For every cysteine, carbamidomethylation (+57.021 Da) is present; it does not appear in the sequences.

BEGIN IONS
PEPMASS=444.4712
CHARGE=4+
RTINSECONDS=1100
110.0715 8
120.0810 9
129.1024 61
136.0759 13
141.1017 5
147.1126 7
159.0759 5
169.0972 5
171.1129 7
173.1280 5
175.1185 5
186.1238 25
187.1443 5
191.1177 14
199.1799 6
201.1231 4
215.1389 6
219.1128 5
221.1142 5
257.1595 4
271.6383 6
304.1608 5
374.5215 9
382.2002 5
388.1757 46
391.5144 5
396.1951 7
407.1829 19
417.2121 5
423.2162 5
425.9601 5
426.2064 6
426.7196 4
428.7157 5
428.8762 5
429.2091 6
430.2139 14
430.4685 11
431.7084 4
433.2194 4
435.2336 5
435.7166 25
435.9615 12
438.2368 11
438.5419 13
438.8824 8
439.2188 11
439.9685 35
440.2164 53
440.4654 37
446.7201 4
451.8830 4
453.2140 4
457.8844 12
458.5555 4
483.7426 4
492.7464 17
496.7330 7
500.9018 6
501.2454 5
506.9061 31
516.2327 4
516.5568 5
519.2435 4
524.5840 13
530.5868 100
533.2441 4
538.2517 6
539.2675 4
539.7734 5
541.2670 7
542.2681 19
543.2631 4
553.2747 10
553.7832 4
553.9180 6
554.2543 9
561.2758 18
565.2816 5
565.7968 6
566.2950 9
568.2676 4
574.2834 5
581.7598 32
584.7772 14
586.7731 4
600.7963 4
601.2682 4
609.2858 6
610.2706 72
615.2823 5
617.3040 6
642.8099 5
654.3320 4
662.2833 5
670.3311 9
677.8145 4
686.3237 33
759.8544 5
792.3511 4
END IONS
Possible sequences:
  GKAFSYHNSLQTHER (confident)
Mods: none; Mass error: +0.6 ppm; Explained intensity: 51%; Cleavages seen: 14 of 14; Measured neutral mass: 1773.856 Da; Order taken from the database: none
Ion assignments: 110.07: imm H; 120.08: b3-H2O 2+; 136.08: imm Y; 169.10: b2-NH3; 173.13: SL-CO internal; 175.12: y1; 186.12: b2; 191.12: AF-CO internal; 201.12: SL internal; 219.11: AF internal; 221.11: y3 2+; 257.16: b3; 271.64: y4 2+; 304.16: y2; 374.52: y9 3+; 396.20: b7 2+; 423.22: y3-H2O; 426.72: y7-H2O 2+; 428.88: y10 3+; 429.21: y10 3+ 13C; 430.21: y14 4+; 430.47: y14 4+ 13C; 439.97: prec-H2O 4+; 440.22: prec-NH3 4+; 440.47: prec-NH3 4+ 13C; 453.21: b8 2+; 457.88: y11 3+; 483.74: y8-H2O 2+; 492.75: y8 2+; 496.73: b9 2+; 506.91: y12 3+; 530.59: y13 3+; 542.27: y4; 553.27: b10 2+; 561.28: y9 2+; 617.30: b11 2+; 642.81: y10 2+; 654.33: b6; 670.33: y5; 677.81: y11-NH3 2+; 686.32: y11 2+; 759.85: y12 2+

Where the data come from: Recorded for this sample: run type: standard. Peptide fragmentation: HCD. These are synthetic peptides, not a digest.